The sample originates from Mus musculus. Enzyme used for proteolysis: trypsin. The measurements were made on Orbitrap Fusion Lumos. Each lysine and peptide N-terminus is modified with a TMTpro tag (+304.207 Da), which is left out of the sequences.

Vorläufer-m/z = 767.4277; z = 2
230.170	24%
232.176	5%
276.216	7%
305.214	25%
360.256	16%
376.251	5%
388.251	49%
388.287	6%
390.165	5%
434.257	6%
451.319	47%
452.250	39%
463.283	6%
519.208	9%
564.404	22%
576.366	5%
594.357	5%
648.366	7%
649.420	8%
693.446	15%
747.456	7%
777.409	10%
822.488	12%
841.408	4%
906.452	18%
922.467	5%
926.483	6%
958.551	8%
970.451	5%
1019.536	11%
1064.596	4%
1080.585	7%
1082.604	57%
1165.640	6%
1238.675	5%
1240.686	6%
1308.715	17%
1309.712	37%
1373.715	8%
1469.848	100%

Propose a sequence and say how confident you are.
M[Oxidation]PYEEIK, 99%

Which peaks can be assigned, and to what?
  1082.604 y6
  451.319 y1
  452.250 b1
  305.214 tag ion
  564.404 y2
  906.452 b5-CH4SO
  693.446 y3
  822.488 y4
  1019.536 b6-CH4SO
  777.409 b4-CH4SO
  519.208 int PYEE
  648.366 b3-CH4SO
  970.451 b5
  390.165 int PYE
  841.408 b4
  1064.596 y6-H2O

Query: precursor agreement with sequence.
Expected m/z 767.4276; deviation +0.2 ppm.

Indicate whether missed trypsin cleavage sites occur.
No.

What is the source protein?
Protein diaphanous homolog 2 (Diaph2, O70566), residues 723 to 729.

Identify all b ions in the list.
b1, b4 and b5.